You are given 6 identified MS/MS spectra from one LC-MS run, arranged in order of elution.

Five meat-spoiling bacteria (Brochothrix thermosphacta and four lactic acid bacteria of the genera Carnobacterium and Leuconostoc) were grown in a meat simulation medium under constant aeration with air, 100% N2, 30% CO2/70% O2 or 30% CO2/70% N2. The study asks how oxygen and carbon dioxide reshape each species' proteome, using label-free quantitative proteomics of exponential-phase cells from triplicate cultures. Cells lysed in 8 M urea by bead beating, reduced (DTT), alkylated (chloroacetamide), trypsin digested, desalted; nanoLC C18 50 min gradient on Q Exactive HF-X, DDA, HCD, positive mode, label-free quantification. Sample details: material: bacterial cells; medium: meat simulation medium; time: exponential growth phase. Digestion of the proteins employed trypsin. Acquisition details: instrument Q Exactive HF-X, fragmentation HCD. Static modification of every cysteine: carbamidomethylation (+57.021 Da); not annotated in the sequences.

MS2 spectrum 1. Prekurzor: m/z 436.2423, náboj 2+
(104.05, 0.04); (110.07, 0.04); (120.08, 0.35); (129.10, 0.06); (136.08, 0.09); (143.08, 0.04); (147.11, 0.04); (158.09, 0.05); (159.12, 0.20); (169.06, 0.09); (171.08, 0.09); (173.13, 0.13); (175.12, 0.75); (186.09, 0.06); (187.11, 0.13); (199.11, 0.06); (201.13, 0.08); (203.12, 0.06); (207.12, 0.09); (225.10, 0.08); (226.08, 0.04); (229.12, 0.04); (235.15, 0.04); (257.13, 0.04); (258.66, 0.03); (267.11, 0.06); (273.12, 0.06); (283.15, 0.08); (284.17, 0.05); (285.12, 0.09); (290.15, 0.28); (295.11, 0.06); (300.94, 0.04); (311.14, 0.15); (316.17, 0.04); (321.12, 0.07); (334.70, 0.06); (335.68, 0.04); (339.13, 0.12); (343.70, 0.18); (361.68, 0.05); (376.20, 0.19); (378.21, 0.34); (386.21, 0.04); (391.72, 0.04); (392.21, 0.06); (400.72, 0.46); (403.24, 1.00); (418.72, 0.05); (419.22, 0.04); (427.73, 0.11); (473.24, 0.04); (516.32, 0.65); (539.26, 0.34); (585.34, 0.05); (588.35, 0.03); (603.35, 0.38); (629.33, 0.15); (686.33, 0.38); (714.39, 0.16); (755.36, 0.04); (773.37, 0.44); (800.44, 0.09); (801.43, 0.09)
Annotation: y1 +R = 175.12; y2 +D = 290.15; y3 +L = 403.24; y4 +I = 516.32; y4^2 = 258.66; y5 +S = 603.35; y6^2 +T[-18.0106] = 343.70; y7 +N = 800.44; y7^2 = 400.72; b2 +AN = 186.09; y2-17 = 273.12; y3-17 = 386.21; y5-18 = 585.34; y6-18^2 = 334.70; y7-18^2 = 391.72; y7-17^2 = 392.21; b2-17 = 169.06; b4-17 = 339.13; a2 = 158.09; parent-17^2 = 427.73; T[-18.0106]S-28 internal = 143.08; T[-18.0106]S internal = 171.08; SI-28 internal = 173.13; SI internal = 201.13; LD internal = 229.12; NT[-18.0106]S-18 internal = 267.11; T[-18.0106]SI internal = 284.17; NT[-18.0106]S internal = 285.12
Candidate: ANT[-18.0106]SILDR
Estimated confidence: high
Monoisotopic mass: 870.4559 Da
Precursor mass error: +16.2 ppm
Cleavages seen: 7 of 7
Protein's organism: Brochothrix thermosphacta
Order not fixed by the main ion series: none

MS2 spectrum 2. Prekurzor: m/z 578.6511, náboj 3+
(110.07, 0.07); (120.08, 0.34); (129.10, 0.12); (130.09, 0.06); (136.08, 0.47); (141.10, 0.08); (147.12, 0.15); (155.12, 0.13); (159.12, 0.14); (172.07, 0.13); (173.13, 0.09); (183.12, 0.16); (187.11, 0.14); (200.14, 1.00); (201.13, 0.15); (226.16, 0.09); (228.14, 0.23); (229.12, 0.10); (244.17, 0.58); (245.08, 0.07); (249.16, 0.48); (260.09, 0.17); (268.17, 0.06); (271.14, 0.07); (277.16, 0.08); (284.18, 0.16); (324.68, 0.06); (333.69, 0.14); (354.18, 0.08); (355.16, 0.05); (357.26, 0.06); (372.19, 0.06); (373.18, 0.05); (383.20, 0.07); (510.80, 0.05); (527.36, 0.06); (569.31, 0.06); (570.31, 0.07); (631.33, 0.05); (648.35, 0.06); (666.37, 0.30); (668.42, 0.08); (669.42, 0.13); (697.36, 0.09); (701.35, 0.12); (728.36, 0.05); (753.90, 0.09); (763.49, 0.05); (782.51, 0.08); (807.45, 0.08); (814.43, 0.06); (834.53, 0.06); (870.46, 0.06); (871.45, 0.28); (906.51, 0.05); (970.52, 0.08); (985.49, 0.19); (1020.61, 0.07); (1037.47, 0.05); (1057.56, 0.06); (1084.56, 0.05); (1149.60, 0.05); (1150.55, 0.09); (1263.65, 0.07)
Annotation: y1 +K = 147.12; y2 +P = 244.17; y3 +I = 357.26; y5 +GI = 527.36; y7 +HV = 763.49; y8 +A = 834.53; y10^2 +N[+0.9840]A = 510.80; y13^2 +DEE = 697.36; y14^2 +L = 753.90; b2 +NI = 228.14; y1-18 = 129.10; y1-17 = 130.09; y2-18 = 226.16; y12-17^2 = 631.33; a2 = 200.14; Imm-H = 110.07
Candidate: NILDEEN[+0.9840]AAHVGIIPK
Estimated confidence: high
Monoisotopic mass: 1732.8996 Da
Precursor mass error: +18.4 ppm
Cleavages seen: 9 of 15
Protein's organism: Brochothrix thermosphacta
Order not fixed by the main ion series: N1-I2, D4-E6, N7-A8, H10-V11, G12-I13

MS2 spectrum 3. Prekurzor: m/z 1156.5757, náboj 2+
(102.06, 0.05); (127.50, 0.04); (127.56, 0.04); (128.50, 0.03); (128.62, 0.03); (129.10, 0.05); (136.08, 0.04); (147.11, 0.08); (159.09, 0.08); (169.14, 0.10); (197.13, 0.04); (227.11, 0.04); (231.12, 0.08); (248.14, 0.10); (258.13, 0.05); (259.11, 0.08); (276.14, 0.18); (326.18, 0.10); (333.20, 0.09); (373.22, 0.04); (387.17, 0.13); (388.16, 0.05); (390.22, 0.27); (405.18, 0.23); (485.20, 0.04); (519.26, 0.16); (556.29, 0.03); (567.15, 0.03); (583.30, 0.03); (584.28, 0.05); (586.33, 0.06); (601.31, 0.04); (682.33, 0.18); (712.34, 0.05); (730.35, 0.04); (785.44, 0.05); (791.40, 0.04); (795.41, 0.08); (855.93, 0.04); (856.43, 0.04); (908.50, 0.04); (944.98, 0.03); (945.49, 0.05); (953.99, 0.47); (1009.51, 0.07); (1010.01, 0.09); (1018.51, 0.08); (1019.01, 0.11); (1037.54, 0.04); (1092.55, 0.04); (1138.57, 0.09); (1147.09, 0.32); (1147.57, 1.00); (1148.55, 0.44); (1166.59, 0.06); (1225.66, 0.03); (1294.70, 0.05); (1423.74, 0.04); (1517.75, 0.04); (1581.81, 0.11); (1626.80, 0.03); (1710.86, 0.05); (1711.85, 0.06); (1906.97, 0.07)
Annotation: y1 +K = 147.11; y2 +W = 333.20; y3 +G = 390.22; y4 +E = 519.26; y5 +Y = 682.33; y6 +L = 795.41; y7 +L = 908.50; y8 +E = 1037.54; y9 +E = 1166.59; y11 +EK = 1423.74; y13 +GT = 1581.81; y13^2 = 791.40; y14 +E = 1710.86; y14^2 = 855.93; y16 +PV = 1906.97; y16^2 = 953.99; y17^2 +E = 1018.51; b2 +QF = 276.14; b3 +E = 405.18; b5 +PV = 601.31; b6 +E = 730.35; y1-18 = 129.10; y16-18^2 = 944.98; y17-18^2 = 1009.51; y17-17^2 = 1010.01; b2-18 = 258.13; b2-17 = 259.11; b3-18 = 387.17; b3-17 = 388.16; b5-18 = 583.30; b5-17 = 584.28; b6-18 = 712.34; a2 = 248.14; parent-17^2 = 1147.57; PV-28 internal = 169.14; PV internal = 197.13; EP internal = 227.11; EPV internal = 326.18; Imm-E = 102.06; Imm-Y = 136.08; Imm-W = 159.09; y14^2+i = 856.43; y16-18^2+i = 945.49; y17^2+i = 1019.01
Candidate: QFEPVEGTEKEELLYEGWK picked at isotope +1
Estimated confidence: very high
Monoisotopic mass: 2310.1056 Da
Cleavages seen: 14 of 18
Protein's organism: Brochothrix thermosphacta
Order not fixed by the main ion series: Q1-F2, P4-V5, G7-T8, E9-K10

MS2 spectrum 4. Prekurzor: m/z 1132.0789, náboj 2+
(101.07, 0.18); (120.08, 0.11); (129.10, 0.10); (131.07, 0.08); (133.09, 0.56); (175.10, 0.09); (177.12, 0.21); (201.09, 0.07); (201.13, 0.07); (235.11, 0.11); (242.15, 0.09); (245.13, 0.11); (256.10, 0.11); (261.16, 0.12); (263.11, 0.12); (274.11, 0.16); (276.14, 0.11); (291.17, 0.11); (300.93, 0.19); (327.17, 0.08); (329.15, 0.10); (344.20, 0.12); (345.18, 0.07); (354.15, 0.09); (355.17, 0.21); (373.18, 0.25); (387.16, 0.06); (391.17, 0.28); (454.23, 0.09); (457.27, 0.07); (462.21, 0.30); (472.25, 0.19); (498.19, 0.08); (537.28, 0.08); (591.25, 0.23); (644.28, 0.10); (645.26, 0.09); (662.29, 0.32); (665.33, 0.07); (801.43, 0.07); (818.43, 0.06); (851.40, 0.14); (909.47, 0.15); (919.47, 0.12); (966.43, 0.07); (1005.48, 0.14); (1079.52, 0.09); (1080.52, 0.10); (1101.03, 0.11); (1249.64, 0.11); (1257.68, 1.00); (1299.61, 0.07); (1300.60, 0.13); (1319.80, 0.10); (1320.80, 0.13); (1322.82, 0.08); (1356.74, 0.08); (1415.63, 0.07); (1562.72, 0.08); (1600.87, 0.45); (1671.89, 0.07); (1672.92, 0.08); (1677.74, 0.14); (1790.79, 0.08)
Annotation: y7 = 818.43; y8 +T = 919.47; y11 +PQI = 1257.68; y12 +V = 1356.74; y14 +PF = 1600.87; y15 +A = 1671.89; b2 +DF = 263.11; b3 +Q = 391.17; b4 +A = 462.21; b5 +E = 591.25; b6 +A = 662.29; b9 +PFV = 1005.48; y1-18 = 129.10; b6-18 = 644.28; b6-17 = 645.26; a2 = 235.11; QAE internal = 329.15; PFV internal = 344.20; Imm-Q = 101.07; Imm-F = 120.08
Candidate: DFQAEAPFVPQITNAAQTWK picked at isotope +1
Estimated confidence: high
Monoisotopic mass: 2261.1117 Da
Cleavages seen: 9 of 19
Protein's organism: Brochothrix thermosphacta
Order not fixed by the main ion series: D1-F2, P7-F8, P10-I12, N14-K20

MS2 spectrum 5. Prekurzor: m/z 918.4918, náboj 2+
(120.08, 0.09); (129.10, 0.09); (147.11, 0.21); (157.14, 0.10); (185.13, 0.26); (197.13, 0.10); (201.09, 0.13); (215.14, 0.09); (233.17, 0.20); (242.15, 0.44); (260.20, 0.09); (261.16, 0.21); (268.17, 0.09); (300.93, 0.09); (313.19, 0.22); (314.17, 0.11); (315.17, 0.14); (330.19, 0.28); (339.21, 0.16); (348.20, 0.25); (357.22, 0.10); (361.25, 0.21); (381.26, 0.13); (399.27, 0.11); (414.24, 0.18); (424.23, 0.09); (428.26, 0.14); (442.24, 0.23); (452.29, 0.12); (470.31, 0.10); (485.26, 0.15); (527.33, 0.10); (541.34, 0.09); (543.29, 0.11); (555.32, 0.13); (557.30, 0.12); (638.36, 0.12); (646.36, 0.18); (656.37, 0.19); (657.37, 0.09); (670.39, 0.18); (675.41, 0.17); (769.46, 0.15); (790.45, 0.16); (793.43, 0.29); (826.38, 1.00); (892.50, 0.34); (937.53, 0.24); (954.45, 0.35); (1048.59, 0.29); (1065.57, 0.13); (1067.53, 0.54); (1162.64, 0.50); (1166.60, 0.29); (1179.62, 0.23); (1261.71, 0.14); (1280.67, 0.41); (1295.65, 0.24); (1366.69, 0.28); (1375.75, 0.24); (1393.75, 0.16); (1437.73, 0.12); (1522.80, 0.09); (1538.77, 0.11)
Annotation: y3 +FYR = 485.26; y6 +PED = 826.38; y7 +Q = 954.45; y8 +L = 1067.53; y9 +V = 1166.60; y10 +E = 1295.65; y11 +A = 1366.69; y12 +A = 1437.73; y13 +T = 1538.77; b2 +AL = 185.13; b4 +IT = 399.27; b5 +A = 470.31; b6 +A = 541.34; b7 +E = 670.39; b8 +V = 769.46; b4-18 = 381.26; b5-18 = 452.29; a2 = 157.14; LQP internal = 339.21; ITAA internal = 357.22; Imm-F = 120.08
Candidate: ALITAAEVLQPEDFYR
Estimated confidence: very high
Monoisotopic mass: 1834.9465 Da
Precursor mass error: +12.3 ppm
Cleavages seen: 10 of 15
Protein's organism: Brochothrix thermosphacta
Order not fixed by the main ion series: A1-L2, P11-D13, F14-R16
Probable second peptide in the scan: GALAELTNQFDSNLTIK, 2+, precursor 917.98. Ions: y1 = 147.11; b3 = 242.15; y2 = 260.20; b4 = 313.19; y3 = 361.25; b5 = 442.24; b6 = 555.32; b7 = 656.37; y6 = 675.41; y7 = 790.45; y9 = 1065.57; y10 = 1179.62; y11 = 1280.67; y12 = 1393.75; y13 = 1522.80

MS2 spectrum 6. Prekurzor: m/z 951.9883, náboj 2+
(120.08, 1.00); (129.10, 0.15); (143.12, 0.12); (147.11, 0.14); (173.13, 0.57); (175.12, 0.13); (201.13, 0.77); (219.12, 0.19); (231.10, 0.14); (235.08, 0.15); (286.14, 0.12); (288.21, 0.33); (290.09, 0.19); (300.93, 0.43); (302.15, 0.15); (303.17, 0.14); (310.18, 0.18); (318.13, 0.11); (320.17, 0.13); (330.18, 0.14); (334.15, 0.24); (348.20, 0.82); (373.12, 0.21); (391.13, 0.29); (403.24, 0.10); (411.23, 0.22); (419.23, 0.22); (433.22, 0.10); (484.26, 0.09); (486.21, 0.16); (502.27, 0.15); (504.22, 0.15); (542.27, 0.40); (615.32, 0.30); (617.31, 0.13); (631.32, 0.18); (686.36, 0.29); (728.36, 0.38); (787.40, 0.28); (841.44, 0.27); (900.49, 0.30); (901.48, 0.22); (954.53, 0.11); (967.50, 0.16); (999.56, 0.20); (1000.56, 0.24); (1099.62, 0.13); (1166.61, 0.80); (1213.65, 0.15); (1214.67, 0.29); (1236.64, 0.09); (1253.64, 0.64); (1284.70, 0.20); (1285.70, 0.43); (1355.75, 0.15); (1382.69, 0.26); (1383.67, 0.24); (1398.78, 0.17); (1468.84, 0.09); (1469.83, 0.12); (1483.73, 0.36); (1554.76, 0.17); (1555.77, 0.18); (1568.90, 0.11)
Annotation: y1 +K = 147.11; y2 +Y = 310.18; y3 +T = 411.23; y4 +M = 542.27; y5 +W = 728.36; y6 +L = 841.44; y7 +I = 954.53; y9 +PD = 1166.61; y10 +S = 1253.64; y11 +E = 1382.69; y12 +T = 1483.73; y13 +A = 1554.76; b2 +SL = 201.13; b3 +F = 348.20; b4 +A = 419.23; y1-18 = 129.10; b3-18 = 330.18; b5-18 = 502.27; b6-18 = 631.32; a2 = 173.13; FA internal = 219.12; TE internal = 231.10; FAT-18 internal = 302.15; WM internal = 318.13; FAT internal = 320.17; Imm-F = 120.08
Candidate: SLFATESPDILWMTYK picked at isotope +1
Estimated confidence: very high
Monoisotopic mass: 1900.9281 Da
Cleavages seen: 13 of 15
Protein's organism: Brochothrix thermosphacta
Order not fixed by the main ion series: S1-L2, P8-D9